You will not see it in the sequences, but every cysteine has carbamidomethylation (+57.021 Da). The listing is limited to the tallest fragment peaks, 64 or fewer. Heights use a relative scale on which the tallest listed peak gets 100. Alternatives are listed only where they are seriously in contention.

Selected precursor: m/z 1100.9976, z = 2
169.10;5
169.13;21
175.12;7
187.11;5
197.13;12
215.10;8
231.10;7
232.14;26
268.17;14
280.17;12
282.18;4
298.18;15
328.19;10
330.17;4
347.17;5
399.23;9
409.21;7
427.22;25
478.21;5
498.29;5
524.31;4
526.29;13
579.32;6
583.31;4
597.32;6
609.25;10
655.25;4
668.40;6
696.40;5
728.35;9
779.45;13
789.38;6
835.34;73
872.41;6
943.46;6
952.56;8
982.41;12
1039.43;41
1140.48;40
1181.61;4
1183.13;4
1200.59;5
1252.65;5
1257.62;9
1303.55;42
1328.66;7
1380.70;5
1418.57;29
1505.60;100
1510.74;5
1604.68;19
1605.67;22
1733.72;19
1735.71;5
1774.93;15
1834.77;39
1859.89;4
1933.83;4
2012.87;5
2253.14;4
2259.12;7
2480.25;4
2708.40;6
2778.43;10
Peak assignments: 175.12 y1+, 232.14 y2+, 347.17 y3+, 478.21 y4+, 609.25 y5+, 835.34 y7+, 982.41 y8+, 1039.43 y9+, 1140.48 y10+, 1303.55 y11+, 1418.57 y12+, 1505.60 y13+, 1604.68 y14+, 1733.72 y15+, 1834.77 y16+, 1933.83 y17+, 268.17 b3+, 597.32 b6+, 696.40 b7+, 2012.87 y18-H2O+, 579.32 b6-H2O+, 668.40 a7+, 169.10 VS-H2O internal, 169.13 PV-CO internal, 187.11 VS internal, 197.13 PV internal, 231.10 TE internal, 280.17 PVT-H2O internal, 298.18 PVT internal, 330.17 VTE internal, 427.22 PVTE internal, 526.29 PVTEV internal, 1605.67 y14+ iso1
Possible peptides:
1. GLPVTEVSDYTGFPEMMDGR (near certain)
Chemical formula: C95H145N23O33S2
Monoisotopic mass: 2199.9817 Da
Share of listed intensity explained: 77%
Cleavages seen: 16 of 19
Order not shown by the fragments: G1-P3, P14-E15

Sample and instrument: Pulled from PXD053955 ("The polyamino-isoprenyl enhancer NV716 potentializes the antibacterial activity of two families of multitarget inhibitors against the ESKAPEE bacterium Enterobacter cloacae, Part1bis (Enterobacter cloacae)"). The specimen is from Enterobacter cloacae. Sample details: strain: ATCC 23355; material: cell lysate; extract: streptavidin enrichment of click-labelled proteins. The protein sample was treated with trypsin for digestion. Tandem mass spectra were obtained on Q Exactive Plus. The peak lists were processed by MaxQuant, which moves fragments of known charge to their 1+ m/z.